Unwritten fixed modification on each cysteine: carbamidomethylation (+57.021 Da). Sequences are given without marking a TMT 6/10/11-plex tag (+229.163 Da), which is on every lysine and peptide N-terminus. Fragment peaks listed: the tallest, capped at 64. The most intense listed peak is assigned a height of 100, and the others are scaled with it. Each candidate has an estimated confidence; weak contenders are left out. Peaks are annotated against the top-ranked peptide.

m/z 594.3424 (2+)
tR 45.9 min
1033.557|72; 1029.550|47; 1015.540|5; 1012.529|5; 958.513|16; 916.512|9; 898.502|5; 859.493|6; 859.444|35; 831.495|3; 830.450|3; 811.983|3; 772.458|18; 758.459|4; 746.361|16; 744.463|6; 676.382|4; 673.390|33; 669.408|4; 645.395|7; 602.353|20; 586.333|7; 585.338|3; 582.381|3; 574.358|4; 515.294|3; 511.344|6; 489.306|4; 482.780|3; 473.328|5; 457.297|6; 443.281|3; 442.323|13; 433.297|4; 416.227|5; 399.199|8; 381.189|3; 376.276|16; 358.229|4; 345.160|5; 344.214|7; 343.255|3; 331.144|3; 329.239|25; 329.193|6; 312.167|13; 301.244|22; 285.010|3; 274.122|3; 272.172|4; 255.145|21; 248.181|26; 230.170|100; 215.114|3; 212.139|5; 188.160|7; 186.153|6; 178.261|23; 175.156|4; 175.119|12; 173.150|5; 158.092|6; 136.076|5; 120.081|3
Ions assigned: 158.092 is y1-NH3; 175.119 is y1; 230.170 is tag ion; 255.145 is y2-NH3; 272.172 is y2; 301.244 is a1; 312.167 is y3-NH3; 329.193 is y3; 329.239 is b1; 331.144 is int(CAV); 345.160 is int(LCA); 399.199 is y4-NH3; 416.227 is y4; 442.323 is b2; 515.294 is y5; 574.358 is a3; 585.338 is parent-H2O²⁺; 586.333 is y6; 602.353 is b3; 645.395 is a4; 673.390 is b4; 744.463 is a5; 746.361 is y7; 772.458 is b5; 831.495 is a6; 859.444 is y8; 859.493 is b6; 898.502 is b7-H2O; 916.512 is b7
Hits:
- VLCAVSGPR (0.99)
Modified residues: only the fixed ones
Precursor error: +0.6 ppm
Cleavages seen: 8 of 8
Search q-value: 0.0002
Protein match: Exosome complex component MTR3 (Exosc6, A0A8C2LEA3)
Protein's organism: Cricetulus griseus
Measured neutral mass: 1186.670 Da
Residues whose order the peaks leave open: none

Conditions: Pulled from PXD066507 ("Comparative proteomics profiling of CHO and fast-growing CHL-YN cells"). This sample is of Cricetulus griseus origin. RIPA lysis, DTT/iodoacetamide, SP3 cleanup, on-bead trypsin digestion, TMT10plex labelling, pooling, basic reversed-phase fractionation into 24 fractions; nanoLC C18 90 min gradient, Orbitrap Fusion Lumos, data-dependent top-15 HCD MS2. Sample conditions: tmt channels: CHO-K1-IgG cells, CHL-YN-IgG cells, lung tissue (triplicates); fraction: 12. Protease: trypsin. Measured on Orbitrap Fusion Lumos (HCD).